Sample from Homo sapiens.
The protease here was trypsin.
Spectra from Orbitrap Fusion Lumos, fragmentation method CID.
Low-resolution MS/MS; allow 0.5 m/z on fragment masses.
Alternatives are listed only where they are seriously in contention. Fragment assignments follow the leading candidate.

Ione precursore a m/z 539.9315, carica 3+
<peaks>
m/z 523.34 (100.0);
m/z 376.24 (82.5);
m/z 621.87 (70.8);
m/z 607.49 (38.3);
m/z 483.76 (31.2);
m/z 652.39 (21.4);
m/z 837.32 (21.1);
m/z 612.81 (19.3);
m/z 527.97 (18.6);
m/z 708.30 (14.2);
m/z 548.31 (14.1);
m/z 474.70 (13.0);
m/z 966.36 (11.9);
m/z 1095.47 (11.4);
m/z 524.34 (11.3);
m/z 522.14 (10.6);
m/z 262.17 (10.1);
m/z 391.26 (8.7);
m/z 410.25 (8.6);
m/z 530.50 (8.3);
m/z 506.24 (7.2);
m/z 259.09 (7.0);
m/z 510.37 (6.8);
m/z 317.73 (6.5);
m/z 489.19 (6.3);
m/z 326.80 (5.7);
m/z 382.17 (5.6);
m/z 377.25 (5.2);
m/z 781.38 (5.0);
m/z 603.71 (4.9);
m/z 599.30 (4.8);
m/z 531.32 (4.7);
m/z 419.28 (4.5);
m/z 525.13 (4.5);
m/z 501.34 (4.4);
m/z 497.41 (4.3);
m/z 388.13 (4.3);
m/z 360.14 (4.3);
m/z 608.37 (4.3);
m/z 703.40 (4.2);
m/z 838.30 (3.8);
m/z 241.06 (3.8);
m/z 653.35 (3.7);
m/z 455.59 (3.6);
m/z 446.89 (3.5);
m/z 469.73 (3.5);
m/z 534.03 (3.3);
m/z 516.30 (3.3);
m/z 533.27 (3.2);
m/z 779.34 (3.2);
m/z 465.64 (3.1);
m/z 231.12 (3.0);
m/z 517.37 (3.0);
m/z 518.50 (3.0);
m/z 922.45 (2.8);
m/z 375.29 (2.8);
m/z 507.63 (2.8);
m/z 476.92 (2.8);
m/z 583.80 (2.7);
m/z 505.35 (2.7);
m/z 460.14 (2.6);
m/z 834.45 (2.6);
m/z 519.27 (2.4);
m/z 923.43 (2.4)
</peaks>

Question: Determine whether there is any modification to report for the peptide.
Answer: Yes; a TMT 6/10/11-plex tag on K11.

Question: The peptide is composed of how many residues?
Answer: It has 11 residues.

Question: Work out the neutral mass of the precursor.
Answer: The neutral mass is 1616.773 Da, from (m/z − 1.00728) × 3.

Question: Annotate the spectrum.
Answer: 262.17 (y(2)^2+), 376.24 (y(1)), 377.25 (y(1) M+1), 391.26 (y(4)^2+), 410.25 (b(7)-H2O^2+), 419.28 (b(7)^2+), 460.14 (b(4)), 474.70 (b(8)-H2O^2+), 483.76 (b(8)^2+), 505.35 (y(2)-H2O), 523.34 (y(2)), 524.34 (y(2) M+1), 548.31 (b(9)^2+), 612.81 (b(10)-H2O^2+), 621.87 (b(10)^2+), 652.39 (y(3)), 653.35 (y(3) M+1), 708.30 (b(6)), 781.38 (y(4)), 837.32 (b(7)), 838.30 (b(7) M+1), 966.36 (b(8)), 1095.47 (b(9))

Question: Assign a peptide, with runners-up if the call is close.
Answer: RDMGFTEEEFK[+229.1629] - 0.99

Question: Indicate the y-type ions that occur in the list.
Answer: y1, y2, y3 and y4.

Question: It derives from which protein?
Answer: Adenosine deaminase (ADA, P00813), residues 313 to 323.

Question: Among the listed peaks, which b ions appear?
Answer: b4, b6, b7, b8, b9 and b10.

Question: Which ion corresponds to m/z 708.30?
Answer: The m/z 708.30 peak is b(6), meaning the first 6 residues (RDMGFT), charge 1+.